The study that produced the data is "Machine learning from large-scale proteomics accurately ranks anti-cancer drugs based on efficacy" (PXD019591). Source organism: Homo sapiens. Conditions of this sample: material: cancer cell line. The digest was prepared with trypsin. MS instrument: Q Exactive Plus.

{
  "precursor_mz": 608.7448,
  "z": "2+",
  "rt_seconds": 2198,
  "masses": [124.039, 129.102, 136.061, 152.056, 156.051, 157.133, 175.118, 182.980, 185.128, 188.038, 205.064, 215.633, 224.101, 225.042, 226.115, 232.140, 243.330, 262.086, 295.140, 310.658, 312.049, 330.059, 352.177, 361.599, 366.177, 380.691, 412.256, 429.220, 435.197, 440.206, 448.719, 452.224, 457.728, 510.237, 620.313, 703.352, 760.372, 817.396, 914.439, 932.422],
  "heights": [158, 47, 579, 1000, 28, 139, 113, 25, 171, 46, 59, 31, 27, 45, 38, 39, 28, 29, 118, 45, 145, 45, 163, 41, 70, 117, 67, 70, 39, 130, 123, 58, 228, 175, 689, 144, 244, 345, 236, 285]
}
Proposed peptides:
#1 GM[Oxidation]GPGT[Phospho]PAGYGR [0.99]
PTMs: oxidation on M2 and phosphorylation on T6
Elemental formula: C47H74N15O19PS
Precursor mass error: +0.6 ppm
Share of listed intensity explained: 39%
Cleavages seen: 6 of 11
From protein: Splicing factor, proline- and glutamine-rich (SFPQ, P23246)
Observed mass: 1215.475 Da
Residues whose order the peaks leave open: G1-M2, P4-T6, P7-A8, G9-Y10
Explained peaks: y1 (175.118), b2 (205.064), y2 (232.140), b3 (262.086), b4-CH4SO (295.140), y6++ (310.658), y7-H3PO4++ (352.177), y8-H3PO4++ (380.691), y9-H3PO4++ (429.220), y4-NH3 (435.197), y4 (452.224), y10-H3PO4++ (457.728), y6 (620.313), y7-H3PO4 (703.352), y8-H3PO4 (760.372), y10-H3PO4 (914.439)